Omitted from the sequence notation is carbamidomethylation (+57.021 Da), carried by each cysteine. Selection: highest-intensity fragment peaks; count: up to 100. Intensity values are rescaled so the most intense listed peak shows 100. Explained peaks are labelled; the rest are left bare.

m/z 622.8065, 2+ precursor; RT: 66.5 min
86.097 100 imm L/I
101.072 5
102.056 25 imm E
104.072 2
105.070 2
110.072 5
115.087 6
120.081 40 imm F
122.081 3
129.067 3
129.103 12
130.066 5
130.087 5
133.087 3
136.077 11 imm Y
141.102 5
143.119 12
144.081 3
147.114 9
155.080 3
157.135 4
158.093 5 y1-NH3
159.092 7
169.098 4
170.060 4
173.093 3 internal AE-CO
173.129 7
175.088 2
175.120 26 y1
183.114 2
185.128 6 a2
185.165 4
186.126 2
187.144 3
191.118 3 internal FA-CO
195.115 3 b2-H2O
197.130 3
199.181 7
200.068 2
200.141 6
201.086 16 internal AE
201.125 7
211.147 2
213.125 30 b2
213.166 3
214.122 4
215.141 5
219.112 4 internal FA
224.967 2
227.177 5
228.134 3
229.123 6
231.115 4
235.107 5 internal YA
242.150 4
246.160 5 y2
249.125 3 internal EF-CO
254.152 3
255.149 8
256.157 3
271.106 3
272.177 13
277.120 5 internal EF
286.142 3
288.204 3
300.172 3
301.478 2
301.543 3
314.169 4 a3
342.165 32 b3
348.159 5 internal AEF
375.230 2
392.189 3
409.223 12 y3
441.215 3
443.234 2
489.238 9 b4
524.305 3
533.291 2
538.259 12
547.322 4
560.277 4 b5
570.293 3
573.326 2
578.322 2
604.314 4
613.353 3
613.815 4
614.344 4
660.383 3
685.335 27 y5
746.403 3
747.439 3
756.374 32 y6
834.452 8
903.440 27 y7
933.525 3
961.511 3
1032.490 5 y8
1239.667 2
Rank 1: (fo)-IAEFAFEYAR
Match probability: 85%
Modified residues: formylation on the N-terminus; Molecular formula: C59H81N13O17; Intensity explained: 59%; Bond coverage: 7 of 9; Protein match: Isocitrate dehydrogenase [NAD] subunit alpha, mitochondrial (IDH3A, P50213); Location: 179-188; Organism: Homo sapiens; Precursor neutral mass: 1243.598 Da

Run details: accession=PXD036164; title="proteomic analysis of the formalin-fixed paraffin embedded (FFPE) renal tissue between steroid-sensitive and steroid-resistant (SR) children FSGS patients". The sample derives from Homo sapiens. Conditions of this sample: material: kidney biopsy, formalin-fixed paraffin-embedded; clinical group: focal segmental glomerulosclerosis (children). The peptides come from proteins digested with trypsin. Fragmentation by HCD; spectra measured on Q Exactive HF.